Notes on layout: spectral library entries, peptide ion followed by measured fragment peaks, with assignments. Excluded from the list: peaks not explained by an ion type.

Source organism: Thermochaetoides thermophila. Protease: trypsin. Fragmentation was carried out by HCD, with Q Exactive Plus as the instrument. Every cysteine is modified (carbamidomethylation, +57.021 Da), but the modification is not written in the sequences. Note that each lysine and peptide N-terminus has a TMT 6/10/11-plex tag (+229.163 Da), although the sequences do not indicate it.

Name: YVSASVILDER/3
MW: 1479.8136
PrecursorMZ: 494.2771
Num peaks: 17
175.118 19 y1
287.134 9 y2-NH3
304.160 100 y2
402.161 9 y3-NH3
419.188 32 y3
492.300 20 b2
532.271 55 y4
561.324 10 b3-H2O
579.333 27 b3
645.356 58 y5
650.371 48 b4
719.391 49 b5-H2O
737.402 85 b5
744.419 10 y6
818.458 14 b6-H2O
831.452 9 y7
836.467 27 b6
Chance of being right: 99%

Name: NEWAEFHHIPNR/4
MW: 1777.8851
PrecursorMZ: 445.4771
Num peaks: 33
102.055 5 imm E
110.071 49 imm H
120.080 10 imm F
159.091 97 imm W
173.092 6 internal AE-CO
175.119 18 y1
201.087 6 internal AE
223.155 8 internal HI-CO
230.170 22 cleaved tag
251.149 7 internal HI
257.139 7 internal FH-CO
275.124 7 internal HH
285.134 11 internal FH
316.217 9 a1
318.682 10 y5++
344.212 49 b1
369.187 13 y3-NH3
386.213 84 y3
396.166 7 internal EFH-H2O
414.176 8 internal EFH
422.193 5 internal FHH
460.745 9 y7++
473.255 100 b2
485.213 7 internal AEFH
499.298 46 y4
516.261 7 y8-H2O++
525.267 7 y8++
560.785 24 y9++
636.357 81 y5
659.333 15 b3
730.369 5 b4
773.416 13 y6
920.486 5 y7
Chance of being right: 99%

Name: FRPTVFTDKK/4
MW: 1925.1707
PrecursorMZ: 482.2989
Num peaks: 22
120.081 28 imm F
230.170 44 cleaved tag
267.173 29 b2++
357.711 6 b4-NH3++
367.269 45 y2++
376.275 24 y1
377.237 8 b1
424.783 19 y3++
475.307 56 y4++
477.797 12 precursor-H2O++++
478.047 16 precursor-NH3++++
489.290 5 b6++
516.312 34 b2-NH3
533.338 5 b2
548.841 100 y5++
597.329 45 b8++
598.376 30 y6++
648.899 13 y7++
697.427 36 y8++
714.413 31 b4-NH3
813.480 16 b5-NH3
1193.650 6 b8
Chance of being right: 99%

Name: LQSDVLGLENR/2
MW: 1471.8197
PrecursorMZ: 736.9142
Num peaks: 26
158.092 7 y1-NH3
175.118 35 y1
230.170 100 cleaved tag
272.135 14 y2-NH3
289.161 51 y2
315.258 24 a1
343.253 42 b1
443.317 6 a2
471.311 22 b2
558.345 7 b3
588.309 10 y5
673.369 82 b4
701.393 15 y6
727.907 22 precursor-H2O++
728.402 37 precursor-NH3++
772.439 38 b5
800.461 62 y7
885.523 30 b6
915.491 11 y8
942.544 45 b7
1002.521 29 y9
1055.627 22 b8
1113.552 11 y10-NH3
1130.573 48 y10
1184.672 30 b9
1298.701 13 b10
Chance of being right: 99%

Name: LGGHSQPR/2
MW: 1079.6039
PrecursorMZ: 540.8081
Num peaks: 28
110.070 20 imm H
112.086 10 imm R-NH3
158.091 11 y1-NH3
175.118 38 y1
230.169 100 cleaved tag
255.144 88 y2-NH3
272.171 44 y2
297.680 13 b4++
315.258 24 a1
332.191 9 b5-H2O++
343.253 35 b1
396.220 28 b6-H2O++
400.228 10 y3
400.272 12 b2
405.224 25 b6++
457.295 17 b3
487.258 12 y4
531.803 35 precursor-H2O++
532.295 56 precursor-NH3++
566.360 18 a4
594.353 18 b4
653.389 11 a5
663.380 13 b5-H2O
681.392 30 b5
738.363 94 y7
781.450 24 a6
791.438 14 b6-H2O
809.445 87 b6
Chance of being right: 99%

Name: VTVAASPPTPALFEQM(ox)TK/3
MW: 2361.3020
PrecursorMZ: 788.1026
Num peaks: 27
120.080 19 imm F
230.170 62 cleaved tag
282.179 13 internal PAL
296.159 17 internal PPT
329.237 11 b1
376.274 51 y1
430.285 7 b2
464.247 8 internal PPTPA
477.323 27 y2
529.355 18 b3
560.359 15 y3-CH4SO
600.391 35 b4
624.357 17 y3
671.430 50 b5
688.415 19 y4-CH4SO
740.449 39 b6-H2O
752.417 16 y4
758.459 100 b6
770.928 10 y12-CH4SO++
771.431 12 y12-CH4SO++ iso1
802.925 8 y12++
881.450 28 y5
964.528 14 y6-CH4SO
1028.523 16 y6
1029.531 16 y6 iso1
1053.610 18 b9
1309.687 7 y9
Chance of being right: 99%